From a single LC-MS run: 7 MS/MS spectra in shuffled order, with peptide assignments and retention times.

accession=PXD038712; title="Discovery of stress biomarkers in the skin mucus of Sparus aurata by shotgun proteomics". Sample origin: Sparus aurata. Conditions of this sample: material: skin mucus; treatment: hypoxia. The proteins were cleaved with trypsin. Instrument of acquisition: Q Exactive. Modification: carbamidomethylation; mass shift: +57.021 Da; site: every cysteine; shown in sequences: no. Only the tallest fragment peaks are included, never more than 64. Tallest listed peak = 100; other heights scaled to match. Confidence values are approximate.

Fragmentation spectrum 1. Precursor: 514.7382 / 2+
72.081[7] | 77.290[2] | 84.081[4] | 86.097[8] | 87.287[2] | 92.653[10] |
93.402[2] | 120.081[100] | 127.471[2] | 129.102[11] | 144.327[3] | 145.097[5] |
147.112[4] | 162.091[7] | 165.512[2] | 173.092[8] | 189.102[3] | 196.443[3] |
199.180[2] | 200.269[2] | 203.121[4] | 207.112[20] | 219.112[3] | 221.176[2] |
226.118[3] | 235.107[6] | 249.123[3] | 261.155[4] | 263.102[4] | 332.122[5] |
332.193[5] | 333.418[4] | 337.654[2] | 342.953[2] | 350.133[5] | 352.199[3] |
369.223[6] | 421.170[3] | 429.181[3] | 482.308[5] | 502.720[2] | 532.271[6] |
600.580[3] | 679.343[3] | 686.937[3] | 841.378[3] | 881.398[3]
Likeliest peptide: FSDFAEANK
Probability: 99%
Ion assignments: 84.081 [K-NH3 immonium], 120.081 [F immonium], 129.102 [y1-H2O], 147.112 [y1], 207.112 [a2], 219.112 [internal FA], 235.107 [b2], 261.155 [y2], 263.102 [internal DF], 332.122 [b3-H2O], 332.193 [y3], 350.133 [b3], 421.170 [internal SDFA], 532.271 [y5], 679.343 [y6], 881.398 [y8]
Retention time: 34.4 min

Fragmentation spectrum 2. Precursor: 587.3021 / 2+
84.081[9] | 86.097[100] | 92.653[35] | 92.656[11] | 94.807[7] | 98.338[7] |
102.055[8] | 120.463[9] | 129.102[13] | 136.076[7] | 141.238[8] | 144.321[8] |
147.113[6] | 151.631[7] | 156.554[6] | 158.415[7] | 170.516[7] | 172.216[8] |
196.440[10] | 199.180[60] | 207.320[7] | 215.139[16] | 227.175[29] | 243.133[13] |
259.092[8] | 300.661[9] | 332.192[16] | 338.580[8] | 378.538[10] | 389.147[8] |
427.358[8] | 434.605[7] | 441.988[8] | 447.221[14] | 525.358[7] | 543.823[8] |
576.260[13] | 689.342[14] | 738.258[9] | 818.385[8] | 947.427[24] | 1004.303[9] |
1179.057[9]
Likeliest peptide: LLEELEDGQK
Probability: 99%
Ion assignments: 84.081 [K-NH3 immonium], 86.097 [L/I immonium], 102.055 [E immonium], 129.102 [y1-H2O], 147.113 [y1], 199.180 [a2], 215.139 [internal LE-CO], 227.175 [b2], 243.133 [internal LE], 259.092 [internal EE], 332.192 [y3], 447.221 [y4], 576.260 [y5], 689.342 [y6], 818.385 [y7], 947.427 [y8]
Retention time: 55.6 min

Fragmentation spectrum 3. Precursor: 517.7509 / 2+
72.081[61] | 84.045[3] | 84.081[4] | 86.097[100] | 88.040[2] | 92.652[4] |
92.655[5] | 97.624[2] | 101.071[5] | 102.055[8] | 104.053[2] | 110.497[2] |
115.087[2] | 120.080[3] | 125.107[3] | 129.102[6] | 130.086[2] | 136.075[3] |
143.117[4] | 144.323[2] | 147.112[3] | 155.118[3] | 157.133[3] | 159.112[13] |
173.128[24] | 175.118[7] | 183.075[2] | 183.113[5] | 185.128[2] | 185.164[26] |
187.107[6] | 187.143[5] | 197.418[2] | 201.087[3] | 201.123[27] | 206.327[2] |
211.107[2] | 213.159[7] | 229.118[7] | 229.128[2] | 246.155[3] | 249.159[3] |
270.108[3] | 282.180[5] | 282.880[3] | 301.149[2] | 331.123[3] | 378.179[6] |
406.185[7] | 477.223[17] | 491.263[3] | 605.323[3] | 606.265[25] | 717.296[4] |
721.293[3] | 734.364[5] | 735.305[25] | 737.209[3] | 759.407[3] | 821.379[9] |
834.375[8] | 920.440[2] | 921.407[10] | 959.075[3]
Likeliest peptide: LSVEEACAR
Probability: 99%
Ion assignments: 72.081 [V immonium], 84.045 [E-H2O immonium], 86.097 [L/I immonium], 102.055 [E immonium], 159.112 [internal SV-CO], 173.128 [a2], 175.118 [y1], 183.075 [internal EA-H2O], 183.113 [b2-H2O], 187.107 [internal SV], 201.087 [internal EA], 201.123 [b2], 211.107 [internal VE-H2O], 229.118 [internal VE], 229.128 [y2-NH3], 246.155 [y2], 282.180 [b3-H2O], 406.185 [y3], 477.223 [y4], 606.265 [y5], 717.296 [y6-H2O], 735.305 [y6], 834.375 [y7], 921.407 [y8]
Retention time: 27.5 min

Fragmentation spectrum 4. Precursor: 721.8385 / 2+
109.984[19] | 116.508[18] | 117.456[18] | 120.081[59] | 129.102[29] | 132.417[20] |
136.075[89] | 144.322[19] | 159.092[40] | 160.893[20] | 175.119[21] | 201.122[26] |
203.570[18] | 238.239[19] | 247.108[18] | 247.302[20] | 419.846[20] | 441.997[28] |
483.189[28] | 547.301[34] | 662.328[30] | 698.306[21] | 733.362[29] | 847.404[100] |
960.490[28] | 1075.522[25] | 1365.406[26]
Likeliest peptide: FGYDINADVLCR
Probability: 99%
Ion assignments: 120.081 [F immonium], 136.075 [Y immonium], 175.119 [y1], 483.189 [b4], 547.301 [y4], 662.328 [y5], 733.362 [y6], 847.404 [y7], 960.490 [y8], 1075.522 [y9]
Retention time: 99.4 min

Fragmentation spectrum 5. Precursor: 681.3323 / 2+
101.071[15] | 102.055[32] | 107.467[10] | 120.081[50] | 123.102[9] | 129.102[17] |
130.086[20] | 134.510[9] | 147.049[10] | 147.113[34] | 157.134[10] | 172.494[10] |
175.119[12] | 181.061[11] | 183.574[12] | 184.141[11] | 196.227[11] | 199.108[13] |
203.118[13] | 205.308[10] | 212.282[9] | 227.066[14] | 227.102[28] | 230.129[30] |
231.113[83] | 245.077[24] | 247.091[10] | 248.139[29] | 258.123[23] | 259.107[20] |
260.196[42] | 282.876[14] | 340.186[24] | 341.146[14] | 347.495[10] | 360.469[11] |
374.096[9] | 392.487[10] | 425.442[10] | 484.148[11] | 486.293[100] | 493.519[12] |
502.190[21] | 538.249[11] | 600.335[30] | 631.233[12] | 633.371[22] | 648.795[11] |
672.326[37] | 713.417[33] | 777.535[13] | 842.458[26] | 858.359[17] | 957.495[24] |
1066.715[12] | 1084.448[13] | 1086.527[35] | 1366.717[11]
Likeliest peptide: QFEDELNPELK
Probability: 99%
Ion assignments: 101.071 [a1], 102.055 [E immonium], 120.081 [F immonium], 129.102 [y1-H2O], 130.086 [y1-NH3], 147.113 [y1], 199.108 [internal PE-CO], 227.066 [internal ED-H2O], 227.102 [internal PE], 245.077 [internal ED], 248.139 [a2], 258.123 [b2-H2O], 259.107 [b2-NH3], 260.196 [y2], 340.186 [internal PEL], 341.146 [internal NPE], 486.293 [y4], 502.190 [b4-H2O], 600.335 [y5], 631.233 [b5-H2O], 672.326 [parent-H2O++], 713.417 [y6], 842.458 [y7], 858.359 [b7-H2O], 957.495 [y8], 1084.448 [b9-H2O], 1086.527 [y9]
Retention time: 71.4 min

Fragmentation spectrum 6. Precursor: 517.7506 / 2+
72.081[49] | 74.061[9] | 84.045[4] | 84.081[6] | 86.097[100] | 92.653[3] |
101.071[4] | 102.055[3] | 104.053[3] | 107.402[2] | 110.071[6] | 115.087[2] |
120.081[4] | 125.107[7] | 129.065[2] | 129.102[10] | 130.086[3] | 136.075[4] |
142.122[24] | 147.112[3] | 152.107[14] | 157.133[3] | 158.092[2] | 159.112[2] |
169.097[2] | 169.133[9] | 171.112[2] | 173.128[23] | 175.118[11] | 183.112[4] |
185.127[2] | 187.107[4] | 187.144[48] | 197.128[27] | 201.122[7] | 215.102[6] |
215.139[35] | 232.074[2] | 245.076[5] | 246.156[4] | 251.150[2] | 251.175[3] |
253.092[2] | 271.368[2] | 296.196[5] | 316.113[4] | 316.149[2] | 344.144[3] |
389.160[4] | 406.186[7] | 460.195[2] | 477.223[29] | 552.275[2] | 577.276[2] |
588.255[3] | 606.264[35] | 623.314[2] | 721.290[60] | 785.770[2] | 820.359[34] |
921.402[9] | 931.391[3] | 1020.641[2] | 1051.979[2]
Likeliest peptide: LTVDEACAR
Probability: 99%
Ion assignments: 72.081 [V immonium], 74.061 [T immonium], 84.045 [E-H2O immonium], 86.097 [L/I immonium], 102.055 [E immonium], 158.092 [y1-NH3], 173.128 [internal TV-CO], 175.118 [y1], 183.112 [internal TV-H2O], 187.107 [internal VD-CO], 187.144 [a2], 197.128 [b2-H2O], 201.122 [internal TV], 215.102 [internal VD], 215.139 [b2], 232.074 [internal AC], 245.076 [internal DE], 246.156 [y2], 296.196 [b3-H2O], 316.113 [internal DEA], 316.149 [internal TVD], 344.144 [internal VDE], 389.160 [y3-NH3], 406.186 [y3], 460.195 [y4-NH3], 477.223 [y4], 588.255 [y5-H2O], 606.264 [y5], 721.290 [y6], 820.359 [y7], 921.402 [y8]
Retention time: 26.3 min

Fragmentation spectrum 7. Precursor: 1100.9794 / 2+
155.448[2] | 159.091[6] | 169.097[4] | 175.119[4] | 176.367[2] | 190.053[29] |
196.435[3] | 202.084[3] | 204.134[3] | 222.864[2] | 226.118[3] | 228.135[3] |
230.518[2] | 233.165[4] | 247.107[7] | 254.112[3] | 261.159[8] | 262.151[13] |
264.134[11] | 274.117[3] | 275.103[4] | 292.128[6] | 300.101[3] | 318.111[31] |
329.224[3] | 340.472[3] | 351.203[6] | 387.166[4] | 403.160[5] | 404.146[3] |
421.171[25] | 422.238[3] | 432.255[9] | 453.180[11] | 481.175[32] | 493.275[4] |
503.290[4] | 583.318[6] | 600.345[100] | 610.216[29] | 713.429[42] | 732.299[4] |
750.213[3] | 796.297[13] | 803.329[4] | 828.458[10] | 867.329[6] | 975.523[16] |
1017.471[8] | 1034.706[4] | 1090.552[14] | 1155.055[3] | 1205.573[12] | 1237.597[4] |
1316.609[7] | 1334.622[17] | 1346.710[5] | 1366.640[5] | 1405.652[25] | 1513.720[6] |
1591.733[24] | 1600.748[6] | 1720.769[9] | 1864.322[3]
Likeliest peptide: (ac)-M(ox)QYEWAEDDFDLPAGLSR
Probability: 99%
Ion assignments: 159.091 [W immonium], 169.097 [internal PA], 175.119 [y1], 190.053 [b1], 226.118 [internal PAG], 254.112 [b2-CH4SO], 262.151 [y2], 264.134 [internal QY-CO], 292.128 [internal QY], 300.101 [b2-H2O], 318.111 [b2], 387.166 [internal EWA], 403.160 [internal QYE-H2O], 421.171 [internal QYE], 432.255 [y4], 453.180 [a3], 481.175 [b3], 503.290 [y5], 583.318 [y6-NH3], 600.345 [y6], 610.216 [b4], 713.429 [y7], 732.299 [b5-CH4SO], 796.297 [b5], 803.329 [b6-CH4SO], 828.458 [y8], 867.329 [b6], 975.523 [y9], 1090.552 [y10], 1205.573 [y11], 1316.609 [y12-H2O], 1334.622 [y12], 1405.652 [y13], 1591.733 [y14], 1720.769 [y15]
Retention time: 145.0 min